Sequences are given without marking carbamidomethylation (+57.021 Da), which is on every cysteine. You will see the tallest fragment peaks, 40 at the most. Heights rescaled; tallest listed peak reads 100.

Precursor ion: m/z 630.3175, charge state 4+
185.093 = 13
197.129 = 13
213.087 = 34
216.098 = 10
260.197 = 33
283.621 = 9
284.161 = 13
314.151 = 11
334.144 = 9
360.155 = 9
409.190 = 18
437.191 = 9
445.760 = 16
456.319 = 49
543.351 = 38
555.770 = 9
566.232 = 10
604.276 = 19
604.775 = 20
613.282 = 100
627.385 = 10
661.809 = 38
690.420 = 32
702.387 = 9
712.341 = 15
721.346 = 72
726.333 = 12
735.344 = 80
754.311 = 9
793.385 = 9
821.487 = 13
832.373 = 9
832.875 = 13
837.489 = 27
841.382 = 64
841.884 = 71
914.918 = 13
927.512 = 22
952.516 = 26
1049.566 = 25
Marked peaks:
mz,ion
260.197,y2 +LK
456.319,y4 +PV
543.351,y5 +S
690.420,y6 +F
837.489,y7 +F
952.516,y8 +D
1049.566,y9 +P
437.191,b3 +[Formyl]-HRD
566.232,b4 +E
283.621,b4 2+
334.144,b5 2+ +T
754.311,b6 +S
555.770,b9 2+ +LSR
613.282,b10 2+ +D
409.190,b10 3+
661.809,b11 2+ +P
735.344,b12 2+ +F
841.382,b14 2+ +PD
914.918,b15 2+ +F
604.276,b10-H2O 2+
604.775,b10-NH3 2+
726.333,b12-H2O 2+
832.373,b14-H2O 2+
832.875,b14-NH3 2+
185.093,internal SP
197.129,internal PV
213.087,internal DP
284.161,internal SPV
360.155,internal DPF
841.884,b14 2+ iso1
Match: [Formyl]-HRDETSLSRDPFPDFFSPVLK
Match confidence: low, 55%
Also possible: other (low, 45%)
Precursor neutral mass: 2517.241 Da

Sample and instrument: Source organism: Sus scrofa domesticus. The proteins were cleaved with trypsin. MS2 spectra: HCD, acquired on Q Exactive HF.